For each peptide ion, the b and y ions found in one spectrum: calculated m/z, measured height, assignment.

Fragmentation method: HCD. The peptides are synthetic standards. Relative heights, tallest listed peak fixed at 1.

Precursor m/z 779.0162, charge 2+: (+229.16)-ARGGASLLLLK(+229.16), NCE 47
301.21 0.62 (b1)
365.21 0.16 (b6++)
376.28 1.00 (y1)
421.76 0.07 (b7++)
457.31 0.36 (b2)
478.30 0.14 (b8++)
489.36 0.43 (y2)
514.33 0.09 (b3)
602.44 0.22 (y3)
642.39 0.09 (b5)
715.53 0.09 (y4)
729.42 0.16 (b6)
842.50 0.28 (b7)
955.59 0.21 (b8)
1068.67 0.10 (b9)
1100.72 0.05 (y9)
1181.76 0.07 (b10)

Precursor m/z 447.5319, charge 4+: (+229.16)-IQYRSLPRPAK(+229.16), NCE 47
272.69 0.10 (y3++)
343.25 1.00 (b1)
350.74 0.03 (y4++)
376.28 0.86 (y1)
395.74 0.71 (b4++)
399.26 0.25 (y5++)
415.25 0.04 (b8+++)
439.26 0.45 (b5++)
447.31 0.77 (y2)
455.81 0.07 (y6++)
471.31 0.80 (b2)
495.80 0.20 (b6++)
499.32 0.19 (y7++)
544.37 0.83 (y3)
622.38 0.05 (b8++)
634.38 0.21 (b3)
706.42 0.03 (b10++)
877.51 0.02 (b5)

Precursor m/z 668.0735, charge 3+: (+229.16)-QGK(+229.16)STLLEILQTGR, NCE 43
175.12 0.45 (y1)
232.14 0.09 (y2)
333.19 0.12 (y3)
344.21 0.01 (y6++)
358.23 0.23 (b1)
386.76 0.06 (b3++)
415.25 0.06 (b2)
430.27 0.10 (b4++)
461.25 0.13 (y4)
480.80 0.35 (b5++)
537.34 0.46 (b6++)
574.33 0.18 (y5)
593.88 0.39 (b7++)
658.40 1.00 (b8++)
687.41 0.26 (y6)
714.94 0.21 (b9++)
771.49 0.04 (b10++)
772.51 0.02 (b3)
816.46 0.16 (y7)
823.00 0.09 (y13++)
859.54 0.02 (b4)
929.54 0.13 (y8)
960.59 0.01 (b5)
1042.63 0.05 (y9)
1073.67 0.02 (b6)
1143.67 0.04 (y10)
1230.71 0.08 (y11)
1315.80 0.02 (b8)

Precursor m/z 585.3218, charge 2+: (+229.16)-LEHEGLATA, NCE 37
191.10 0.07 (y2)
343.25 0.02 (b1)
369.70 0.25 (b4++)
398.21 1.00 (b5++)
454.76 0.18 (b6++)
472.30 0.15 (b2)
490.27 0.08 (b7++)
609.36 0.13 (b3)
738.40 0.04 (b4)
795.42 0.11 (b5)
908.50 0.03 (b6)